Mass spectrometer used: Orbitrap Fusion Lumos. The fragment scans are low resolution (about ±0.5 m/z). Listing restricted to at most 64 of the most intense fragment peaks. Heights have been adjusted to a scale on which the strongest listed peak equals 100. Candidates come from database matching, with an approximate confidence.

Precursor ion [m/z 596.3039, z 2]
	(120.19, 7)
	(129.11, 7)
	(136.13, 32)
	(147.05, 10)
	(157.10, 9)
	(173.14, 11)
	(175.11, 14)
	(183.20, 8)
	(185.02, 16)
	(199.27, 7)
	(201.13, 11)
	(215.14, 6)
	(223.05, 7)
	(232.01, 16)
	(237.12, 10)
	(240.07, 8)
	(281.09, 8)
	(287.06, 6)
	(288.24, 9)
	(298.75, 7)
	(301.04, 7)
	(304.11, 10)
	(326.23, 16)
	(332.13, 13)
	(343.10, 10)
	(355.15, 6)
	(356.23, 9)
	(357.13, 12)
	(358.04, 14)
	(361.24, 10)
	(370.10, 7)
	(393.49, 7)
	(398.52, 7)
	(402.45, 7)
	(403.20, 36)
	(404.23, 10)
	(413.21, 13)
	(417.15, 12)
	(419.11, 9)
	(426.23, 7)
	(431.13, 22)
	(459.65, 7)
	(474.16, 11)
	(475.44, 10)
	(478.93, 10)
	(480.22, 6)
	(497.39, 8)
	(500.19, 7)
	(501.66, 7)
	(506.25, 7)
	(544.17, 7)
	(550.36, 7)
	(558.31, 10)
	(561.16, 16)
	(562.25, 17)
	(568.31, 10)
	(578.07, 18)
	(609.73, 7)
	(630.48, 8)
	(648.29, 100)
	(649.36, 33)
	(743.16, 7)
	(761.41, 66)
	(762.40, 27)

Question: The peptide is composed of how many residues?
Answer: The peptide has 11 residues.

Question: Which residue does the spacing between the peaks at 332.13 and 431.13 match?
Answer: The gap comes to 99.00. The residue that fits is valine (V), residue mass 99.07.

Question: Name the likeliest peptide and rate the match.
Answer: [Ammonia-loss]-QGYVLSSIEGR
ID confidence: confident

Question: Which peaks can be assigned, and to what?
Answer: {"136.13": "imm. Y", "157.10": "y(1)-H2O", "175.11": "y(1)", "215.14": "y(2)-NH3", "232.01": "y(2)", "281.09": "y(5)++", "304.11": "a(3)", "332.13": "b(3)", "343.10": "y(3)-H2O", "361.24": "y(3)", "403.20": "a(4)", "413.21": "b(4)-H2O", "431.13": "b(4)", "474.16": "y(4)", "561.16": "y(5)", "648.29": "y(6)", "649.36": "y(6) isotope", "761.41": "y(7)", "762.40": "y(7) isotope"}

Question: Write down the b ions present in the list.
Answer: b3 and b4.

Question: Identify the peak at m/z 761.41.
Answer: The peak at m/z 761.41 is y(7): the last 7 residues (LSSIEGR), charge 1+.